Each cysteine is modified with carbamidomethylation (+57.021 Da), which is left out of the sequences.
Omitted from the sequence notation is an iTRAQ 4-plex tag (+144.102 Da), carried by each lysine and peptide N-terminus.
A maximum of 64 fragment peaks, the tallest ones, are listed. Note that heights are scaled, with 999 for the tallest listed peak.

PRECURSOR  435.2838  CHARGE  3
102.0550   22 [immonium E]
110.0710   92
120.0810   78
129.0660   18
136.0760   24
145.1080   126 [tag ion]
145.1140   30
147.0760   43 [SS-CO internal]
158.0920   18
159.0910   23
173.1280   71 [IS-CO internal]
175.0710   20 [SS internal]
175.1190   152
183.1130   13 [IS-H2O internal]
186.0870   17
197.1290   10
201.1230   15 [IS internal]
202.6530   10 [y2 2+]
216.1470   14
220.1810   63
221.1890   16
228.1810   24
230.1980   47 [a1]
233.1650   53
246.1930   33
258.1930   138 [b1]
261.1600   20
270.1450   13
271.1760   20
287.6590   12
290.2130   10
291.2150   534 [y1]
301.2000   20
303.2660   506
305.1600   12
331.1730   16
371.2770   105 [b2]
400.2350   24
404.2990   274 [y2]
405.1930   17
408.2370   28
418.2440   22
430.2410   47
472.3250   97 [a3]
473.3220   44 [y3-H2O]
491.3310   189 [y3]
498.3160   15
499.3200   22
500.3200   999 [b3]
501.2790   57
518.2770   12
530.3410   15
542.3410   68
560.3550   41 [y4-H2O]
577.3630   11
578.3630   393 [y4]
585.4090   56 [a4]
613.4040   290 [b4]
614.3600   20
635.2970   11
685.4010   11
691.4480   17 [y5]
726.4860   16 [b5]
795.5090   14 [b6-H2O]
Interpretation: ILEIISSLK (confidence 0.99)
Mods: only the fixed ones | Bond coverage: 8 of 8 | Protein match: Beta-hexosaminidase subunit beta (Hexb, P20060) | Protein's organism: Mus musculus | Observed mass: 1302.830 Da | Order taken from the database: none

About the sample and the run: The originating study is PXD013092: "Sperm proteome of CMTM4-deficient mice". The sample was sourced from Mus musculus. Cmtm4 knockout mice made by CRISPR-Cas9 show male infertility. Sperm proteins from pooled knockout and wild-type mice were compared by iTRAQ-labelled quantitative proteomics. Sample conditions: material: sperm; itraq mix: Cmtm4 knockout and wild type. Protease used: trypsin. The data come from Q Exactive.